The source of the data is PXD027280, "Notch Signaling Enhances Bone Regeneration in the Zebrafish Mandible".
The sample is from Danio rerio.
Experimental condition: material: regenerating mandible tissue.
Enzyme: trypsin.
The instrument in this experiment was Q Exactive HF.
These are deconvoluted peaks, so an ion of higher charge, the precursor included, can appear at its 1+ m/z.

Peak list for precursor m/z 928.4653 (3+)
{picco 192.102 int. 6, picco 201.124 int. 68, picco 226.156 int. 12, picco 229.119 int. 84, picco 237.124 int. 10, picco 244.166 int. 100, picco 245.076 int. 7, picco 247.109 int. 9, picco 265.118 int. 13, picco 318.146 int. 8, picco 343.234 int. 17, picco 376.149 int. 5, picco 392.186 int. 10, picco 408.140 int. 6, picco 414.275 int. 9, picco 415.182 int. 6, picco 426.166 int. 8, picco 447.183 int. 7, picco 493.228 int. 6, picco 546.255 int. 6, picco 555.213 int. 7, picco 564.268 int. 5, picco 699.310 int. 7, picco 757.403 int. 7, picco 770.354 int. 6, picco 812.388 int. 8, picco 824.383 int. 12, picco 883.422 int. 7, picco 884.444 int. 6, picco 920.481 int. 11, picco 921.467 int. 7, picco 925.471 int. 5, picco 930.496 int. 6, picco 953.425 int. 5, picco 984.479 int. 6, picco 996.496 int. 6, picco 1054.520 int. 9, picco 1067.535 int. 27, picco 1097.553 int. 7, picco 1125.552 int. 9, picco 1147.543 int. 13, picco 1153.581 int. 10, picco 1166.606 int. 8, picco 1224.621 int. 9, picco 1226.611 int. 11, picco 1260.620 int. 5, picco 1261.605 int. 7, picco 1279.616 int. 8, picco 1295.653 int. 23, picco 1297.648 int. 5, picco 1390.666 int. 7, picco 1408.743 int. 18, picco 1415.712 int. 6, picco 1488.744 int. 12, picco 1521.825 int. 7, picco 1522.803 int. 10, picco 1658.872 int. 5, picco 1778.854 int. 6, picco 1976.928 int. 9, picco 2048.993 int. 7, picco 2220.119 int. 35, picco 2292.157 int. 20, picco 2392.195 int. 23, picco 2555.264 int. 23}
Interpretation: VEYTAFEDGLHLIEVFYDEVAVPK
ID confidence: almost certain
Backbone bonds with an ion: 15 of 23; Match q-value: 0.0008; Source protein: Filamin-C isoform X1 (flnca, A0AC58IZ27); Location: 1340-1363; Neutral mass: 2782.374 Da; Order taken from the database: V1-E2, F6-L10, D18-V20, P23-K24
What each peak is: 201.124 -> a2, 226.156 -> y2-H2O, 229.119 -> b2, 237.124 -> int. YT-CO, 244.166 -> y2, 245.076 -> int. ED, 247.109 -> int. YT-H2O, 265.118 -> int. YT, 343.234 -> y3, 392.186 -> b3, 408.140 -> int. YDE, 414.275 -> y4, 415.182 -> int. EDGL, 426.166 -> int. FYD, 493.228 -> b4, 546.255 -> b5-H2O, 555.213 -> int. FYDE, 564.268 -> b5, 757.403 -> y7, 920.481 -> y8, 1067.535 -> y9, 1166.606 -> y10, 1261.605 -> b22-H2O++, 1295.653 -> y11, 1408.743 -> y12, 1488.744 -> b13, 1521.825 -> y13, 1658.872 -> y14, 2220.119 -> y19, 2392.195 -> y21, 2555.264 -> y22